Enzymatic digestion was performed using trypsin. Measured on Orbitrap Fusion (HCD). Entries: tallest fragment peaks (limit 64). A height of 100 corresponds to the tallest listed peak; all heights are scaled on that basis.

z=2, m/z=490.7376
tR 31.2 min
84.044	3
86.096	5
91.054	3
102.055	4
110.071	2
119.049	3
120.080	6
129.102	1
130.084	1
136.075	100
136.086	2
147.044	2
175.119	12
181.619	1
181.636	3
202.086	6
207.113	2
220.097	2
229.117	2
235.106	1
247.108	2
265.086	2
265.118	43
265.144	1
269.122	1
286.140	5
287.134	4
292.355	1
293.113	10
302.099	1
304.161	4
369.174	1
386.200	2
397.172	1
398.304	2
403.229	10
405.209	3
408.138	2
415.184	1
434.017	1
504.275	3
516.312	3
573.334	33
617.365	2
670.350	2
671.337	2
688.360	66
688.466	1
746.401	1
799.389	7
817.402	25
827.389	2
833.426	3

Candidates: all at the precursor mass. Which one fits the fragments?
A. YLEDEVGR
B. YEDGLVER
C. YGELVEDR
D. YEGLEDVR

The answer is YEDGLVER, option B. Matches (b and y ions) = 2 for A, 9 for B, 2 for C and 4 for D.

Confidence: confident
Identified fragments: {"imm. E-H2O": 84.044, "imm. L/I": 86.096, "imm. E": 102.055, "imm. Y": 136.075, "y1+": 175.119, "int. VE": 229.117, "a2+": 265.118, "int. DGL": 286.140, "y2-NH3+": 287.134, "b2+": 293.113, "int. EDG": 302.099, "y2+": 304.161, "y3-NH3+": 386.200, "y3+": 403.229, "b3+": 408.138, "int. EDGL": 415.184, "y4+": 516.312, "y5+": 573.334, "y6-H2O+": 670.350, "y6-NH3+": 671.337, "y6+": 688.360, "y7-H2O+": 799.389, "y7+": 817.402}